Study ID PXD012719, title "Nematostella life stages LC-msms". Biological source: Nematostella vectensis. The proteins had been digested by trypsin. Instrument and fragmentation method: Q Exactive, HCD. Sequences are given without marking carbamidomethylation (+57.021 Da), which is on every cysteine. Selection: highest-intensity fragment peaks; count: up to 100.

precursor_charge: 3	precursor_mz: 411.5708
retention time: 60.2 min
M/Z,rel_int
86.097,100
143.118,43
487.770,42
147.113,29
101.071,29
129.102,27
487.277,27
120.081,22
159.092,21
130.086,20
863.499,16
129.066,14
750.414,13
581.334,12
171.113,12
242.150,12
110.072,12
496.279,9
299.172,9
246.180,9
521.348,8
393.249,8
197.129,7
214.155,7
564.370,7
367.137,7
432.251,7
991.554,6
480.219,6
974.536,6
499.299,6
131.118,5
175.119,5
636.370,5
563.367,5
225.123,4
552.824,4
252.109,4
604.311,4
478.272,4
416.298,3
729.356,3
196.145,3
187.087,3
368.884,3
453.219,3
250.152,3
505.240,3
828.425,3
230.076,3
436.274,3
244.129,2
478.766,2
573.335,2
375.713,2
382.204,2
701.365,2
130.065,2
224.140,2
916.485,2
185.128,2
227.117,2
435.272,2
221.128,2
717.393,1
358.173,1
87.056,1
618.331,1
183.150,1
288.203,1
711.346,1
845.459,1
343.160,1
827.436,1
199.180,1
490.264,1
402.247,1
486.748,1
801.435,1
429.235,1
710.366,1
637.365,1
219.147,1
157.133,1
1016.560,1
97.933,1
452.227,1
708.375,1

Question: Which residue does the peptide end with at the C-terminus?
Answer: K, lysine.

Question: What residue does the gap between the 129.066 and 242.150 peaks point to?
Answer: Gap of 113.084 observed, consistent with residue mass 113.084 for leucine or isoleucine (L/I).

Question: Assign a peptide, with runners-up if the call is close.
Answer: AGIQLNDKFVK, probability 99%

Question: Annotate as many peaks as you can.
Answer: 86.10 -> immonium L/I, 87.06 -> immonium N, 101.07 -> a2, 120.08 -> immonium F, 129.07 -> b2, 129.10 -> y1-H2O, 130.09 -> y1-NH3, 143.12 -> GI-CO internal, 147.11 -> y1, 171.11 -> GI internal, 197.13 -> y3++, 214.16 -> a3, 224.14 -> b3-H2O, 230.08 -> ND internal, 242.15 -> b3, 244.13 -> DK internal, 246.18 -> y2, 299.17 -> GIQ internal, 343.16 -> LND internal, 358.17 -> NDK internal, 368.88 -> y9+++, 375.71 -> y6++, 393.25 -> y3, 432.25 -> y7++, 487.28 -> y8-H2O++, 487.77 -> y8-NH3++, 490.26 -> DKFV internal, 496.28 -> y8++, 505.24 -> NDKF internal, 521.35 -> y4, 552.82 -> y9++, 581.33 -> y10++, 636.37 -> y5, 750.41 -> y6, 863.50 -> y7, 974.54 -> y8-NH3, 991.55 -> y8